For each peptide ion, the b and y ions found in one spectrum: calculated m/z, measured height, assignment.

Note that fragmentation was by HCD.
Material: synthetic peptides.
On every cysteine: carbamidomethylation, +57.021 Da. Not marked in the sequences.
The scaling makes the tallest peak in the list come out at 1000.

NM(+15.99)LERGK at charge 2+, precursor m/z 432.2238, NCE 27
BEGIN PEAKS
    147.113:50 = y1
    204.134:30 = y2
    262.086:440 = b2
    301.685:40 = y5++
    360.235:110 = y3
    375.202:340 = y6++
    489.278:320 = y4
    504.212:20 = b4
    602.362:1000 = y5
    660.313:10 = b5
    717.335:30 = b6
    749.397:80 = y6
END PEAKS

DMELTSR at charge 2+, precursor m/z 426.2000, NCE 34
BEGIN PEAKS
    175.119:830 = y1
    247.075:260 = b2
    262.151:220 = y2
    363.199:440 = y3
    376.117:90 = b3
    476.283:700 = y4
    605.325:1000 = y5
    736.366:20 = y6
END PEAKS

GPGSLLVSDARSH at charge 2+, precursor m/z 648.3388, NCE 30
BEGIN PEAKS
    155.081:130 = b2
    156.077:70 = y1
    212.103:180 = b3
    243.109:60 = y2
    299.135:230 = b4
    399.210:50 = y3
    412.219:260 = b5
    442.733:40 = y8++
    470.247:370 = y4
    525.303:140 = b6
    542.791:50 = y10++
    571.302:40 = y11++
    585.274:170 = y5
    619.828:150 = y12++
    624.372:110 = b7
    672.306:940 = y6
    771.374:1000 = y7
    884.458:870 = y8
    897.468:50 = b10
    997.543:290 = y9
    1084.575:110 = y10
    1140.601:50 = b12
    1141.596:160 = y11
END PEAKS

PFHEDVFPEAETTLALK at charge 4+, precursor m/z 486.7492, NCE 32
BEGIN PEAKS
    147.113:260 = y1
    245.128:60 = b2
    260.197:270 = y2
    313.632:480 = b5++
    331.234:200 = y3
    363.166:240 = b6++
    382.187:100 = b3
    388.232:40 = y7++
    423.750:100 = y8++
    436.701:200 = b7++
    444.318:70 = y4
    485.227:110 = b8++
    511.230:80 = b4
    536.798:30 = y10++
    545.366:50 = y5
    549.748:70 = b9++
    626.257:700 = b5
    646.413:70 = y6
    725.325:1000 = b6
    775.456:40 = y7
    872.394:550 = b7
    1098.489:30 = b9
END PEAKS

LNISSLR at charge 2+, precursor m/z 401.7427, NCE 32
BEGIN PEAKS
    175.119:410 = y1
    228.134:530 = b2
    288.203:50 = y2
    375.235:300 = y3
    462.267:1000 = y4
    575.351:830 = y5
    689.394:640 = y6
END PEAKS

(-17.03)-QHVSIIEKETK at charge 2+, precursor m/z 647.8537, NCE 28
BEGIN PEAKS
    147.113:110 = y1
    248.160:300 = y2
    249.098:1000 = b2
    348.167:510 = b3
    377.203:70 = y3
    435.199:290 = b4
    505.298:170 = y4
    523.808:40 = y9++
    524.277:20 = b9++
    548.283:130 = b5
    574.801:40 = b10++
    634.341:250 = y5
    661.367:110 = b6
    747.425:530 = y6
    790.409:80 = b7
    860.509:190 = y7
    918.504:30 = b8
    947.541:690 = y8
    1046.609:270 = y9
    1047.547:220 = b9
    1148.595:70 = b10
END PEAKS

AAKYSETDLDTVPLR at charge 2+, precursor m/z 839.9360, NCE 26
BEGIN PEAKS
    175.119:120 = y1
    271.176:270 = b3
    385.256:1000 = y3
    434.240:690 = b4
    484.324:100 = y4
    521.272:120 = b5
    585.372:320 = y5
    650.314:220 = b6
    700.399:200 = y6
    704.851:50 = y12++
    751.362:120 = b7
    768.899:630 = y13++
    804.417:90 = y14++
    813.483:290 = y7
    866.389:140 = b8
    928.510:210 = y8
    979.473:70 = b9
    1029.557:500 = y9
    1094.500:150 = b10
    1158.600:320 = y10
    1245.632:990 = y11
    1294.616:240 = b12
    1408.695:800 = y12
END PEAKS

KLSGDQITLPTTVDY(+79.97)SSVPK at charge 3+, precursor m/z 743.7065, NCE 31
BEGIN PEAKS
    147.113:80 = y1
    242.186:10 = b2
    244.166:780 = y2
    315.166:10 = b6++
    329.218:10 = b3
    343.234:60 = y3
    371.708:20 = b7++
    422.232:180 = b8++
    430.266:30 = y4
    438.181:10 = y7++
    478.774:10 = b9++
    487.715:80 = y8++
    517.298:90 = y5
    588.763:10 = y10++
    629.325:270 = b6
    637.289:520 = y11++
    693.831:40 = y12++
    742.409:260 = b7
    760.328:170 = y6
    843.457:420 = b8
    875.355:600 = y7
    956.541:1000 = b9
    974.423:290 = y8
    1075.471:260 = y9
    1154.642:40 = b11
    1176.518:140 = y10
    1273.571:340 = y11
END PEAKS